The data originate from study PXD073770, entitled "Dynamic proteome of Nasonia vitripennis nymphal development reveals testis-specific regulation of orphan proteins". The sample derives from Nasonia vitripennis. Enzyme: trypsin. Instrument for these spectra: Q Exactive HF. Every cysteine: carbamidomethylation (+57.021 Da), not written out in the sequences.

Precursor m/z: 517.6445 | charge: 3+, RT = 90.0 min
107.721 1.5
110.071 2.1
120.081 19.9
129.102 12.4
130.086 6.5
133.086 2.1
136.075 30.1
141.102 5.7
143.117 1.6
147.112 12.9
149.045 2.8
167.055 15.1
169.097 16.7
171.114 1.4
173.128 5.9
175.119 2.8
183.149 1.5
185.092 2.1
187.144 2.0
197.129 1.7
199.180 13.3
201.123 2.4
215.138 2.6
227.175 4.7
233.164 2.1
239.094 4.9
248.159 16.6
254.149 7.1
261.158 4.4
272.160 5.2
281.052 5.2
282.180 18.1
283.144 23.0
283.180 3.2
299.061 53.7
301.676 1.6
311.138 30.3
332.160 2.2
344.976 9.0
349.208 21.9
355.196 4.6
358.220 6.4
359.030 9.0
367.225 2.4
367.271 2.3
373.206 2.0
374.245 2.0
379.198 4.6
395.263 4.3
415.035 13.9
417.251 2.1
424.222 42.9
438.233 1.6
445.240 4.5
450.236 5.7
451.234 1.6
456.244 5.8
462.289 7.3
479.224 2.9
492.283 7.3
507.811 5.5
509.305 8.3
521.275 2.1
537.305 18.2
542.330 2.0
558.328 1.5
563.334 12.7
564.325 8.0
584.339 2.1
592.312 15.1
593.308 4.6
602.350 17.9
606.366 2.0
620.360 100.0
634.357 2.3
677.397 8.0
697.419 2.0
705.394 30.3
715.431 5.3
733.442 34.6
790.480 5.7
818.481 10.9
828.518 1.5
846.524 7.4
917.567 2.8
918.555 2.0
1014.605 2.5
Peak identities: 147.112 -> y1, 248.159 -> y2, 349.208 -> y3, 462.289 -> y4, 563.334 -> y5, 620.360 -> y6, 733.442 -> y7, 367.225 -> y7^2, 846.524 -> y8, 917.567 -> y9, 507.811 -> y10^2, 311.138 -> b2, 424.222 -> b3, 537.305 -> b4, 634.357 -> b5, 705.394 -> b6, 818.481 -> b7, 129.102 -> y1-18, 130.086 -> y1-17, 602.350 -> y6-18, 301.676 -> y6-18^2, 715.431 -> y7-18, 358.220 -> y7-18^2, 828.518 -> y8-18, 283.144 -> a2, 606.366 -> a5, 677.397 -> a6, 790.480 -> a7, 141.102 -> int PA-28, 143.117 -> int LG-28, 169.097 -> int PA, 171.114 -> int LG, 187.144 -> int TL-28, 197.129 -> int TL-18, 199.180 -> int LL-28, 215.138 -> int TL, 227.175 -> int LL, 233.164 -> int FL-28, 254.149 -> int LGT-18, 261.158 -> int FL, 272.160 -> int LGT, 282.180 -> int LPA, 373.206 -> int GTLT, 374.245 -> int FLL, 395.263 -> int LLPA, 120.081 -> F immonium, 136.075 -> Y immonium
Suggested sequence: YFLLPALLGTLTTK [99%]
Molecular formula: C76H123N15O19
Monoisotopic mass: 1549.9120 Da
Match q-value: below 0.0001
Taxon: Nasonia vitripennis
Observed mass: 1549.912 Da
Order taken from the database: Y1-F2